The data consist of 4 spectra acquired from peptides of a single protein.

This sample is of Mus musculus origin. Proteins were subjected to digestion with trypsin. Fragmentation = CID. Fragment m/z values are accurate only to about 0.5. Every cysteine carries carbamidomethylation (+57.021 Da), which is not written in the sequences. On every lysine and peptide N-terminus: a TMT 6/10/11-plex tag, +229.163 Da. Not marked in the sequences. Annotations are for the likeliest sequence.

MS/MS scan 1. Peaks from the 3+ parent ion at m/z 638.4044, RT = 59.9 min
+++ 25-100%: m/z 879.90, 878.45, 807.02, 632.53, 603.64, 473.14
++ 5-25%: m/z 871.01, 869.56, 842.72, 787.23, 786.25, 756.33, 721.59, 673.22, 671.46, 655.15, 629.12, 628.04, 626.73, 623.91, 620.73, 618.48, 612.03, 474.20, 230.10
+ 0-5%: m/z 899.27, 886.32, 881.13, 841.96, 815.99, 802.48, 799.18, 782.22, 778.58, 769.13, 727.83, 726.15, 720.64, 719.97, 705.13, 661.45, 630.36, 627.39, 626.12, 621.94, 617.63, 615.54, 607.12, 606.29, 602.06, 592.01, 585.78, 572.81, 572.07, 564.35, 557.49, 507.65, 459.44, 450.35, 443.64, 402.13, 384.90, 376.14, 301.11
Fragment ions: 301.11 = b1; 376.14 = y1; 402.13 = b2; 473.14 = y2; 474.20 = y2 13C; 572.07 = b4; 620.73 = y9++; 632.53 = prec-H2O+++; 671.46 = y10++; 673.22 = b5; 786.25 = b6; 807.02 = y13++; 886.32 = y6; 899.27 = b7
Proposed sequence: ATGLTILQSGIRPK (99%)

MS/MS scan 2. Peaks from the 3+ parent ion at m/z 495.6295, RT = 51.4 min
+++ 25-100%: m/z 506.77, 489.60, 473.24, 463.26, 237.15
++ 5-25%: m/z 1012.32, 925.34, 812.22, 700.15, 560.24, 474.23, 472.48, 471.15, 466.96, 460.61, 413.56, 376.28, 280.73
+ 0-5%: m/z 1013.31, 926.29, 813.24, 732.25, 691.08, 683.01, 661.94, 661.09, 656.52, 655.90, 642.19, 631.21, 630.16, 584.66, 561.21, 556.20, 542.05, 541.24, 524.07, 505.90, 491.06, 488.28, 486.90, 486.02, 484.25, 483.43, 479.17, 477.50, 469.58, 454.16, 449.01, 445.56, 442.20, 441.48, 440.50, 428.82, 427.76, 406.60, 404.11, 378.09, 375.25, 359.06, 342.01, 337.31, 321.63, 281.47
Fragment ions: 237.15 = y2++; 280.73 = y3++; 337.31 = y4++; 342.01 = b4++; 376.28 = y1; 406.60 = b5++; 463.26 = b6++; 471.15 = b2; 473.24 = y2; 474.23 = y2 13C; 489.60 = prec-H2O+++; 506.77 = b7++; 560.24 = y3; 561.21 = y3 13C; 812.22 = b5; 813.24 = b5 13C; 925.34 = b6; 926.29 = b6 13C; 1012.32 = b7; 1013.31 = b7 13C
Proposed sequence: LQPDELSPK (99%)

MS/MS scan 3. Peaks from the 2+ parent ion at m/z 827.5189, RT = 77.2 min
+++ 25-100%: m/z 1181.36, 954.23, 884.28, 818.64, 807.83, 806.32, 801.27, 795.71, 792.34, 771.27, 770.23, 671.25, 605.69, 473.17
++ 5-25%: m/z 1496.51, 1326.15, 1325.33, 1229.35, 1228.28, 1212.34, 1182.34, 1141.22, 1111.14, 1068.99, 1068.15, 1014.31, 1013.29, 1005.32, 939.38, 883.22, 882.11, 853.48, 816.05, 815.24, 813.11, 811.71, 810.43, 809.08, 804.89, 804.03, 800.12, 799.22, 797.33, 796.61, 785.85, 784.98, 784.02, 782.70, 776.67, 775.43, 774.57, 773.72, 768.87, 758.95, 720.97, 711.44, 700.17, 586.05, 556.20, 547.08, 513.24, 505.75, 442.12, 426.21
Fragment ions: 442.12 = b2; 473.17 = y2; 513.24 = b3; 586.05 = y3; 700.17 = y4; 770.23 = b5; 818.64 = prec-H2O++; 883.22 = b6; 884.28 = y6; 954.23 = b7; 1013.29 = y7; 1014.31 = y7 13C; 1141.22 = y8; 1181.36 = b9; 1182.34 = b9 13C; 1212.34 = y9; 1325.33 = y10
Proposed sequence: VIAQELANLPK (99%)

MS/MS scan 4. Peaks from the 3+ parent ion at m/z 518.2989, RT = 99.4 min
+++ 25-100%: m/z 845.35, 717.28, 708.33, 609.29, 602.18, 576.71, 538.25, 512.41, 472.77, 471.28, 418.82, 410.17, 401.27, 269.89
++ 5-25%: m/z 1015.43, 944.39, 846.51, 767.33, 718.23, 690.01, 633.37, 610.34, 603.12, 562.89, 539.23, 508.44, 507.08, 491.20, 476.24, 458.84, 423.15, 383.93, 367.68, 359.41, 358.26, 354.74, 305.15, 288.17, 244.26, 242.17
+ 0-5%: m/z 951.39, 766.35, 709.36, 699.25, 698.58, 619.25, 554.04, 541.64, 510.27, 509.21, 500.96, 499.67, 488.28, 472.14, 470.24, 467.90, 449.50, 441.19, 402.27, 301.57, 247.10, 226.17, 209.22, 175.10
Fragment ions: 175.10 = y1; 269.89 = y4++; 288.17 = y2; 305.15 = y5++; 354.74 = y6++; 358.26 = b1; 401.27 = y3; 402.27 = y3 13C; 418.82 = y7++; 423.15 = b5++; 471.28 = b2; 472.14 = b2 13C; 472.77 = b6++; 476.24 = y8++; 512.41 = prec-H2O+++; 538.25 = y4; 539.23 = y4 13C; 541.64 = y9++; 576.71 = b8++; 602.18 = b3; 603.12 = b3 13C; 609.29 = y5; 610.34 = y5 13C; 633.37 = b9++; 690.01 = b10++; 699.25 = b4-H2O; 708.33 = y6; 709.36 = y6 13C; 717.28 = b4; 718.23 = b4 13C; 845.35 = b5; 846.51 = b5 13C; 944.39 = b6; 951.39 = y8; 1015.43 = b7
Proposed sequence: QLMDQVAHILR (99%)

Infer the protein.
Receptor-type tyrosine-protein phosphatase N2 (Ptprn2, P80560).

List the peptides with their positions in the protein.
VIAQELANLPK (103-113), LQPDELSPK (220-228), QLMDQVAHILR (514-524), ATGLTILQSGIRPK (570-583).

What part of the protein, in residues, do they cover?
Residues covered: 45; residues in the protein: 1001; coverage: 4%.